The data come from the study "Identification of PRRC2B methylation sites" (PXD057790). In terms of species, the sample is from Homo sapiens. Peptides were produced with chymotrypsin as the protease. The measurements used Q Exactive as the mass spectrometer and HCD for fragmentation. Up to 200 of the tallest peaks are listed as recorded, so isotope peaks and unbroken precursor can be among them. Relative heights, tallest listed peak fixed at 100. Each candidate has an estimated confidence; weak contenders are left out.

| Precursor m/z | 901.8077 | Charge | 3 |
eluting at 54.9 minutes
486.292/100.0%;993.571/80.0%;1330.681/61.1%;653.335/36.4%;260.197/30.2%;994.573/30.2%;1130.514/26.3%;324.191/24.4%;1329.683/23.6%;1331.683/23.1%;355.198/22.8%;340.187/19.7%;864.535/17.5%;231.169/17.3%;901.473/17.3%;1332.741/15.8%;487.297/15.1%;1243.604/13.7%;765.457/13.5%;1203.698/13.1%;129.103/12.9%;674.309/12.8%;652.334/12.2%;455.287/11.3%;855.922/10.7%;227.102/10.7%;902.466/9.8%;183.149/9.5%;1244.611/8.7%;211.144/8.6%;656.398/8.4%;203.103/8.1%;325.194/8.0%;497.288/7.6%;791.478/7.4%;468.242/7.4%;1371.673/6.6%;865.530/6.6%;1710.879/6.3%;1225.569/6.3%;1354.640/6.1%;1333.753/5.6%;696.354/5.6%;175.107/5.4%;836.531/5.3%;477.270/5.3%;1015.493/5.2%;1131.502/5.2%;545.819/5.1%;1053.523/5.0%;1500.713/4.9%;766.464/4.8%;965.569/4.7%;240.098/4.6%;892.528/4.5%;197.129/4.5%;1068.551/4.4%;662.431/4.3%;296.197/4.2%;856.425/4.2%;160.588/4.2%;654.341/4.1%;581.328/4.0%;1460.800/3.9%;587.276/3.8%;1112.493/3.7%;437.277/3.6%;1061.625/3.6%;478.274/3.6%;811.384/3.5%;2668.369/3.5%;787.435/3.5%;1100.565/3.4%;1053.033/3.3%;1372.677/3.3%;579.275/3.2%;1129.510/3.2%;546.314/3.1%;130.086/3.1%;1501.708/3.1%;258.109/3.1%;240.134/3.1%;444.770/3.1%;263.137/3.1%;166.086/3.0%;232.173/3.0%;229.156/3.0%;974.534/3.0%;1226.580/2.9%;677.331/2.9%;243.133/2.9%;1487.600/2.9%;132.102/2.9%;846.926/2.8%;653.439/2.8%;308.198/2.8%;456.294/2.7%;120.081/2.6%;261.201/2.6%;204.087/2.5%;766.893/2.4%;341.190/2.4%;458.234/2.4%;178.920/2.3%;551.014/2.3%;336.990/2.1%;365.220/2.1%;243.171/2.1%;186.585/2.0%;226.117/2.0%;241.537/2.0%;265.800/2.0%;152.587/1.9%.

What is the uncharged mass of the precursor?
M = (m/z − 1.00728) × 3 = 2702.401 Da.

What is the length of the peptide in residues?
24 residues.

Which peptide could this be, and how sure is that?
{"TTPRPVIVEPLEQLDDEDGLPEKL": "99%"}

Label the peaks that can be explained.
y1 = 132.102 | a2 = 175.107 | int. PL-CO = 183.149 | int. PV = 197.129 | b2 = 203.103 | int. PL = 211.144 | int. EP = 227.102 | int. EQ-H2O = 240.098 | int. LE = 243.133 | y2-NH3 = 243.171 | int. EQ = 258.109 | y2 = 260.197 | y2 M+1 = 261.201 | int. EPL = 340.187 | int. EPL M+1 = 341.190 | int. PEK = 355.198 | int. PLEQ = 468.242 | y4 = 486.292 | y4 M+1 = 487.297 | b9 2+ = 497.288 | b10 2+ = 545.819 | int. PLEQL = 581.328 | y6 = 656.398 | int. PRPVIV = 662.431 | y12-H2O 2+ = 677.331 | int. PLEQLD = 696.354 | b7 = 765.457 | b7 M+1 = 766.464 | b14 2+ = 787.435 | a8 = 836.531 | y15-H2O 2+ = 846.926 | y15 2+ = 855.922 | y15 2+ M+1 = 856.425 | b8 = 864.535 | b9 = 993.571 | b9 M+1 = 994.573 | y9 = 1015.493 | b19 2+ = 1053.033 | b20-H2O 2+ = 1100.565 | y10-H2O = 1112.493 | y10 = 1130.514 | b11 = 1203.698 | y11-H2O = 1225.569 | y11-H2O M+1 = 1226.580 | y11 = 1243.604 | y11 M+1 = 1244.611 | b12 = 1332.741 | b12 M+1 = 1333.753 | y12-NH3 = 1354.640 | y12 = 1371.673 | y12 M+1 = 1372.677 | b13 = 1460.800 | y13 = 1500.713 | y13 M+1 = 1501.708